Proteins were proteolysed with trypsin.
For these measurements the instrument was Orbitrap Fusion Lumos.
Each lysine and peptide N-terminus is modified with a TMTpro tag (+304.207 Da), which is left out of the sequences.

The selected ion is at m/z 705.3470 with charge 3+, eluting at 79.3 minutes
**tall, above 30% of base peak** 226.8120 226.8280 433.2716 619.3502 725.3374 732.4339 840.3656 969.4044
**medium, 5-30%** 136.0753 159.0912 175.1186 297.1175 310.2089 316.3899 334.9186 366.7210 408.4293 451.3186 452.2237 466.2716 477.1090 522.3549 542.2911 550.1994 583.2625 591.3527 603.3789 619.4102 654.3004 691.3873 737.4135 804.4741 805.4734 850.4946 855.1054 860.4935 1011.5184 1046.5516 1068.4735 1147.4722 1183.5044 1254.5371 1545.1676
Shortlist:
1) QWLQADVEDAAMNYR - confident
Precursor error: -1.5 ppm
Stretches of unproven order: N13-Y14
Fragment ions: Imm-Y (136.0753); Imm-W (159.0912); y1 (175.1186); b1 (433.2716); y3 (452.2237); y4 (583.2625); a2 (591.3527); b2 (619.3502); y5 (654.3004); y6 (725.3374); b3 (732.4339); y7 (840.3656); b4 (860.4935); y8 (969.4044); b6 (1046.5516); y9 (1068.4735); y10 (1183.5044); y11 (1254.5371)